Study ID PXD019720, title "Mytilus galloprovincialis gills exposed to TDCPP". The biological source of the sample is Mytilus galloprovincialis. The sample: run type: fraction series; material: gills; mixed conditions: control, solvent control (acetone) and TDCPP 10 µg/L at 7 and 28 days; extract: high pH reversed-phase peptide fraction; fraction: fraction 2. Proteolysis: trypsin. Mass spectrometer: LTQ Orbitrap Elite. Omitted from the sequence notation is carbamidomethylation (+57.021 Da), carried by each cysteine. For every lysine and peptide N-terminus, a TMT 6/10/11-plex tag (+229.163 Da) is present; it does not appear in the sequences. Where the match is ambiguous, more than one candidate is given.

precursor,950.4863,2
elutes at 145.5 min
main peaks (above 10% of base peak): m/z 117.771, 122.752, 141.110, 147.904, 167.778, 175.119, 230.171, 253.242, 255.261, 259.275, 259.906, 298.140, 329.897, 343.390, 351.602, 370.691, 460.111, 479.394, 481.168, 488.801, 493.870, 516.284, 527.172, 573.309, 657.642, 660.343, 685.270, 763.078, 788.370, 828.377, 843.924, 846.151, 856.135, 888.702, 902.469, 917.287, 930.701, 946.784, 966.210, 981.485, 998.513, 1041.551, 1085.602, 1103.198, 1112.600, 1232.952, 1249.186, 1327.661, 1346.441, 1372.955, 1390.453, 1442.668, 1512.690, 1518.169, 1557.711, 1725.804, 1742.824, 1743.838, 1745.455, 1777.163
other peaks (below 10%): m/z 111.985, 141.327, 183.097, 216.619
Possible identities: {"IDDSLEPLPAEVCGR": "99%"}
Modified residues: only the fixed ones
Calculated monoisotopic mass: 1898.9611 Da
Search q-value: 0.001
Peaks accounted for:
| m/z | ion |
|---|---|
| 998.513 | y9 |
| 1327.661 | y12 |
| 902.469 | b6 |
| 1557.711 | y14 |
| 573.309 | b3 |
| 660.343 | b4 |
| 1112.600 | b8 |
| 230.171 | tag ion |
| 175.119 | y1 |
| 788.370 | y7 |
| 1442.668 | y13 |
| 981.485 | y9-NH3 |
| 298.140 | internal PAE |